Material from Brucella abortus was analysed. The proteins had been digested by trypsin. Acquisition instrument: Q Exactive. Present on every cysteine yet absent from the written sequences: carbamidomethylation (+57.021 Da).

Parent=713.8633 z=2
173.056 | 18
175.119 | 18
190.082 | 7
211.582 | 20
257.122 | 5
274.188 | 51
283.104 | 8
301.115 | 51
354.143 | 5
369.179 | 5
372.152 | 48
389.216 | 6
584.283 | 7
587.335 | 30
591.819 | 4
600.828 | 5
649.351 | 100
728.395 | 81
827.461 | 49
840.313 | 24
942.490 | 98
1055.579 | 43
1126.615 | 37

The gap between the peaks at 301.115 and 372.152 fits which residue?
A residue mass of 71.037, that of alanine (A), matches the observed gap of 71.037.

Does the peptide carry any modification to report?
None to report.

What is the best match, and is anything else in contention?
- DGQAIDVPLEDVR - 99%

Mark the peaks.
{"b2": 173.056, "y1": 175.119, "internal GQA": 257.122, "y2": 274.188, "b3-H2O": 283.104, "b3": 301.115, "b4-H2O": 354.143, "b4": 372.152, "y3": 389.216, "y6": 728.395, "y7": 827.461, "y8": 942.490, "y9": 1055.579, "y10": 1126.615}

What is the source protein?
P-type Cu(+) transporter (BruAb1_0215, Q57FG0), residues 252 to 264.

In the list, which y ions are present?
y1, y2, y3, y6, y7, y8, y9 and y10.